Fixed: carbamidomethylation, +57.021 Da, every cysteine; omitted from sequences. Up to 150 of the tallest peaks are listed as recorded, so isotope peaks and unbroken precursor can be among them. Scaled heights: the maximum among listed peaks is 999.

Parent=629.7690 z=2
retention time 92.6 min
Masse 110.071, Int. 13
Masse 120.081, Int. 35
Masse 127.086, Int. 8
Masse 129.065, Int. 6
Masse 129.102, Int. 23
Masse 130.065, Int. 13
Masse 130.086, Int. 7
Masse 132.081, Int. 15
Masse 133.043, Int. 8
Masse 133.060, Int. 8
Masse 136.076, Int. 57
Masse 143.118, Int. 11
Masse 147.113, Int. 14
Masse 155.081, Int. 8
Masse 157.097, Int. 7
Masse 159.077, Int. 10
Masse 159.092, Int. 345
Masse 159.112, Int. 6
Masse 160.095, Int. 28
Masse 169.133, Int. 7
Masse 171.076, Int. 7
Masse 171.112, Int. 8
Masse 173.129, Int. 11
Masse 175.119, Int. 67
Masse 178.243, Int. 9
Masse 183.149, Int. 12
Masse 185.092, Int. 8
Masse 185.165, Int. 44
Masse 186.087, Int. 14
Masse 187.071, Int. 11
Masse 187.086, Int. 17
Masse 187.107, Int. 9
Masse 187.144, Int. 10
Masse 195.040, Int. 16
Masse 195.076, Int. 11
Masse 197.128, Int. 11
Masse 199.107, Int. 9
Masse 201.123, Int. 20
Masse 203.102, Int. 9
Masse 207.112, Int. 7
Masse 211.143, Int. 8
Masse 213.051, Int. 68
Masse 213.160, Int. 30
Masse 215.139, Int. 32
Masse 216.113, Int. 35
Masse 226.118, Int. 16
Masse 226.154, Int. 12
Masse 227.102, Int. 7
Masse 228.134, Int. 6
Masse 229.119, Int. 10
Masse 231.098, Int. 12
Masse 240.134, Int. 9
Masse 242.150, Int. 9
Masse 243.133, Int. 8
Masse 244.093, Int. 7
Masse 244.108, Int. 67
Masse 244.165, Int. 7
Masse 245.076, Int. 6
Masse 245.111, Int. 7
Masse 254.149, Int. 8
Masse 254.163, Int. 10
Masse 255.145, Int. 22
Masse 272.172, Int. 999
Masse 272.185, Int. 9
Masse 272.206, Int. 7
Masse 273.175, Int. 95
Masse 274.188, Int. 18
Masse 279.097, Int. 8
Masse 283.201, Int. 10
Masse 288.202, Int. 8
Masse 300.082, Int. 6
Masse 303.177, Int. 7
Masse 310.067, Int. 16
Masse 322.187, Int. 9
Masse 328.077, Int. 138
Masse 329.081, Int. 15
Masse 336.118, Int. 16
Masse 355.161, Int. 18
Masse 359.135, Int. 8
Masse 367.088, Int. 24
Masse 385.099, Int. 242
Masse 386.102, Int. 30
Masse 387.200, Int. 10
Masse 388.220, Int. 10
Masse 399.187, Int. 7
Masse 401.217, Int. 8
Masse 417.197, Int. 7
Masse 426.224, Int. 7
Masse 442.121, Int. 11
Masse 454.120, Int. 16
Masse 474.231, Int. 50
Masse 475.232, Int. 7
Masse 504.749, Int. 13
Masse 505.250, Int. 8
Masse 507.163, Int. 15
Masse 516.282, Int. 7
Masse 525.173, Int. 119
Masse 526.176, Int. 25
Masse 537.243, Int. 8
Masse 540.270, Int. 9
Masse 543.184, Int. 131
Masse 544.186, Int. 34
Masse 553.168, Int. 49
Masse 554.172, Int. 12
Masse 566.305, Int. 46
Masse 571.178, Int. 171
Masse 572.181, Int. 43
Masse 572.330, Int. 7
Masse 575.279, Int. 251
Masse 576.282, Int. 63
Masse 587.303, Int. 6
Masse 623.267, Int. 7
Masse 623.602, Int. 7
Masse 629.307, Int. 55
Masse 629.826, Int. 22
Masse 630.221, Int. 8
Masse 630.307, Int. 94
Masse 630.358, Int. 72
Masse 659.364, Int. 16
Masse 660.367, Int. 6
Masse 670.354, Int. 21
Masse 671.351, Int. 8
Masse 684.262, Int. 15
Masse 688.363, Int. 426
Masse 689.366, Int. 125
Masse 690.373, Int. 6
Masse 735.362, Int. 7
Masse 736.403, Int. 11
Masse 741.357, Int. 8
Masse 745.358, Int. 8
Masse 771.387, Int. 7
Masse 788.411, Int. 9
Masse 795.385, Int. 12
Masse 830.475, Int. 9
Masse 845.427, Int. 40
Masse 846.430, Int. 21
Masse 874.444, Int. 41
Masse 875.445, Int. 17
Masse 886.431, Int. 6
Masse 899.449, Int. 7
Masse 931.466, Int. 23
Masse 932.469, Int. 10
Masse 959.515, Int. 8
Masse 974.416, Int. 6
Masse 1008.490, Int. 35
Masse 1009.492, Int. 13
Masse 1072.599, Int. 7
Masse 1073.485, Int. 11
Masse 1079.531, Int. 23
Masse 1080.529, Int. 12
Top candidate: DN(-nh3)DGWLTSDPR
Assignment confidence: more likely than not
Also possible: none in contention
Precursor neutral mass: 1257.523 Da
What each peak is:
159.092 → immonium W
160.095 → immonium W iso1
175.119 → y1
187.144 → internal-LT-CO
195.040 → b2-H2O
197.128 → internal-LT-H2O
213.051 → b2
215.139 → internal-LT
216.113 → internal-GW-CO
244.108 → internal-GW
245.111 → internal-GW iso1
254.163 → y2-H2O
255.145 → y2-NH3
272.172 → y2
273.175 → y2 iso1
300.082 → a3
310.067 → b3-H2O
328.077 → b3
329.081 → b3 iso1
359.135 → internal-DGW
367.088 → b4-H2O
385.099 → b4
386.102 → b4 iso1
387.200 → y3
401.217 → internal-WLT
417.197 → internal-LTSD
474.231 → y4
475.232 → y4 iso1
543.184 → a5
544.186 → a5 iso1
553.168 → b5-H2O
554.172 → b5-H2O iso1
571.178 → b5
572.181 → b5 iso1
575.279 → y5
576.282 → y5 iso1
670.354 → y6-H2O
671.351 → y6-H2O iso1
684.262 → b6
688.363 → y6
689.366 → y6 iso1
690.373 → y6 iso2
874.444 → y7
875.445 → y7 iso1
931.466 → y8
932.469 → y8 iso1

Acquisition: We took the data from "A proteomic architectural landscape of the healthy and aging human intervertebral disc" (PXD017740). Biological source: Homo sapiens. Sample details: material: intervertebral disc; extract: 4M guanidine hydrochloride extract, tryptic peptides; fraction: high pH reversed-phase fraction 2. The proteins underwent trypsin digestion. The measurements used Orbitrap Fusion Lumos as the mass spectrometer and HCD for fragmentation.